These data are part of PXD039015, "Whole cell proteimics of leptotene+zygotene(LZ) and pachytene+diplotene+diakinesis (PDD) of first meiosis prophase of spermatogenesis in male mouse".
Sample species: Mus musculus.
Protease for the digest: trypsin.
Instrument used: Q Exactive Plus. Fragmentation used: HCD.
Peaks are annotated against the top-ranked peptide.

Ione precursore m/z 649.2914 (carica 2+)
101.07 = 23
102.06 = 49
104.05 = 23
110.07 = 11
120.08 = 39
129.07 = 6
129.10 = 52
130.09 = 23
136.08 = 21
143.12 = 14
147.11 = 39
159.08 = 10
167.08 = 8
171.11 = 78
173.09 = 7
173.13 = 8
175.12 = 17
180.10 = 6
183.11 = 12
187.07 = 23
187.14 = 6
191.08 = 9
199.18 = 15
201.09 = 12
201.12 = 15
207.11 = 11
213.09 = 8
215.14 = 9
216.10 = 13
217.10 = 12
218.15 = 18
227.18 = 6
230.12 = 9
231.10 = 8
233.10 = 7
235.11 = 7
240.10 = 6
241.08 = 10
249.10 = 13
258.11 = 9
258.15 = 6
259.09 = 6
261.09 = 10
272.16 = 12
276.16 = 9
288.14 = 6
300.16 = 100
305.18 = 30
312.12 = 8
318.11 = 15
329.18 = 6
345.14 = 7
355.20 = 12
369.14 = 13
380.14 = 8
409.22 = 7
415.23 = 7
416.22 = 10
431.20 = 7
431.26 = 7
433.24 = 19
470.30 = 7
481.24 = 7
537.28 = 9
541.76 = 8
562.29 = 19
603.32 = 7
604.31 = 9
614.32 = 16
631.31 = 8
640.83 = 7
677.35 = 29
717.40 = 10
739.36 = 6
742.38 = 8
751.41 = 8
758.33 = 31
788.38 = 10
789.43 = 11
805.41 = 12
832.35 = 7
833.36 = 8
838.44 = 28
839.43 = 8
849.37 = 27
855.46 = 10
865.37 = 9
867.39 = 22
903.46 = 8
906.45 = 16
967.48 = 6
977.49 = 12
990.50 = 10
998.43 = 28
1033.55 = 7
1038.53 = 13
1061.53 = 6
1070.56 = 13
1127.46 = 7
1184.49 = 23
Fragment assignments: 101.07 is immonium Q | 102.06 is immonium E | 104.05 is immonium M | 129.10 is y1-H2O | 130.09 is y1-NH3 | 143.12 is a2 | 147.11 is y1 | 171.11 is b2 | 201.12 is y2-NH3 | 218.15 is y2 | 272.16 is a3 | 300.16 is b3 | 305.18 is y3 | 318.11 is int. GEM | 345.14 is int. SEQ | 415.23 is y4-H2O | 416.22 is y4-NH3 | 431.20 is b4 | 433.24 is y4 | 562.29 is y5 | 849.37 is y7-H2O | 867.39 is y7 | 998.43 is y8 | 1127.46 is y9 | 1184.49 is y10
Peptide candidates:
- LGEMW[+31.9898]SEQSAK (90%)
Chemical formula: C54H84N14O21S | Calculated monoisotopic mass: 1296.5656 Da | Mass error: +2.0 ppm | Bond coverage: 9 of 10 | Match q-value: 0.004 | Organism: Mus musculus